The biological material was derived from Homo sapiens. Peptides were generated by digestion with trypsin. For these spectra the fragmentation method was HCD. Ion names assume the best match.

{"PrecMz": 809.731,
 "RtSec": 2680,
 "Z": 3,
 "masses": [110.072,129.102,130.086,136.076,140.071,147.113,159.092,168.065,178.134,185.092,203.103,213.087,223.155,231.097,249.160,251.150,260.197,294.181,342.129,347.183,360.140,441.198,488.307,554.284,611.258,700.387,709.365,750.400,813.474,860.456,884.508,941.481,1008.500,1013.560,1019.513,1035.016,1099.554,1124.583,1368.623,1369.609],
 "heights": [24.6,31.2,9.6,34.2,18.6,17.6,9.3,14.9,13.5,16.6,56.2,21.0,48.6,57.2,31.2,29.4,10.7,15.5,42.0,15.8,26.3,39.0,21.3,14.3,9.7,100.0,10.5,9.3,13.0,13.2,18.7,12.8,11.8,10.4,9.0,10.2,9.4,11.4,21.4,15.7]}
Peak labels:
ion	m/z
y1	147.113
y2	260.197
y4	488.307
y6	700.387
y7	813.474
y8	884.508
y9	1013.560
y16++	941.481
b2	231.097
b3	360.140
y1-H2O	129.102
y1-NH3	130.086
y10-NH3	1124.583
b2-H2O	213.087
b3-H2O	342.129
a2	203.103
internal PDEV	441.198
internal PDEVI	554.284
immonium Y	136.076
immonium W	159.092
Peptide: TEEWYGTQYKQEAIPDEVIK (99%)
Chemical formula: C110H163N25O37 | Cleavages seen: 10 of 19 | Source protein: Insulin-degrading enzyme (IDE, P14735) | Protein's organism: Homo sapiens | Residues whose order the peaks leave open: T1-E2, Y5-Q11, P15-D16, E17-V18